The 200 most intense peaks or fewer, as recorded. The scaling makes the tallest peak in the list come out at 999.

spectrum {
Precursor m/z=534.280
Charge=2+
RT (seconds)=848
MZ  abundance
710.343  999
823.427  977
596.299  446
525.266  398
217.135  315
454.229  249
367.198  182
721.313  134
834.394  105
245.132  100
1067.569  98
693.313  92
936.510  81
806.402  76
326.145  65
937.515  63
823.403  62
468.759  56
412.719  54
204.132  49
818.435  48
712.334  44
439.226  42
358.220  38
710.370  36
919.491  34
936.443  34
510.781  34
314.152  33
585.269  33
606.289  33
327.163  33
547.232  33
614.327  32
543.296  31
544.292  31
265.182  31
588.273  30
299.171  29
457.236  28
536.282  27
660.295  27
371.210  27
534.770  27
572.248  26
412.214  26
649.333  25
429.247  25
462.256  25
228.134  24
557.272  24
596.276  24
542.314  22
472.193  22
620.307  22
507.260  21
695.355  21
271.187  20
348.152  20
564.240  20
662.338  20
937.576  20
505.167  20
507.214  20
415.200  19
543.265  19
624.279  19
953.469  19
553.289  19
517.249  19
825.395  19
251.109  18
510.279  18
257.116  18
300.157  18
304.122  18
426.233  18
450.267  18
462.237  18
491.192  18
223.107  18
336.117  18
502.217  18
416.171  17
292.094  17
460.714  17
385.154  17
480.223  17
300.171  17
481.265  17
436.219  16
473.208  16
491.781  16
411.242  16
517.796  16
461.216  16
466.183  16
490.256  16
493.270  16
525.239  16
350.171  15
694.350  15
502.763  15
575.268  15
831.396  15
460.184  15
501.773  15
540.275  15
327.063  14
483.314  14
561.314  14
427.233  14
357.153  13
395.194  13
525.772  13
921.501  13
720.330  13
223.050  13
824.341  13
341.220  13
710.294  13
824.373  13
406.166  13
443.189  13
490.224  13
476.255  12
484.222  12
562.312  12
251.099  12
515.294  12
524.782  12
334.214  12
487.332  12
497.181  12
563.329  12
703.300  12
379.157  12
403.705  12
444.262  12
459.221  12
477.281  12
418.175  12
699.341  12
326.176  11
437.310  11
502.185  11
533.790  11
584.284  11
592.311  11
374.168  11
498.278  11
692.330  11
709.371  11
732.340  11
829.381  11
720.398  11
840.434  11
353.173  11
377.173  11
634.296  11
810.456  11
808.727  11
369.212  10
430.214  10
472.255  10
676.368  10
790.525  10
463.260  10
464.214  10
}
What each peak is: {"204.13": "y2", "367.20": "y3", "454.23": "y4", "525.27": "y5", "596.30": "y6", "710.34": "y7", "823.43": "y8", "412.21": "y8 2+", "936.51": "y9", "468.76": "y9 2+", "245.13": "b2", "358.22": "b3", "472.26": "b4", "543.30": "b5", "614.33": "b6", "350.17": "y3-NH3", "436.22": "y4-H2O", "507.26": "y5-H2O", "692.33": "y7-H2O", "693.31": "y7-NH3", "806.40": "y8-NH3", "403.71": "y8-NH3 2+", "919.49": "y9-NH3", "217.14": "a2", "444.26": "a4", "223.11": "int. SY-CO", "228.13": "int. LN", "251.10": "int. SY", "299.17": "int. LNA", "379.16": "int. ASYG", "937.52": "y9 iso1"}
Rank 1: MLLNAASYGK (high, 99%)
Molecular formula: C47H78N12O14S
Cleavages seen: 8 of 9
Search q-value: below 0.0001
Taxon: Saccharomyces cerevisiae
Neutral mass: 1066.545 Da

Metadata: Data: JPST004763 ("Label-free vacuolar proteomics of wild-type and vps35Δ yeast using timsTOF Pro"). Biological source: Saccharomyces cerevisiae. Vacuoles were isolated from wild-type and vps35 deletion Saccharomyces cerevisiae grown to stationary phase and analysed by label-free proteomics. The aim was to identify retromer cargoes that accumulate in vacuoles when the retromer subunit Vps35 is missing. The sample: strain: BY4741; material: isolated vacuoles; genotype: vps35 deletion; time: stationary phase. Proteolysis was carried out with trypsin. These spectra were measured on timsTOF Pro.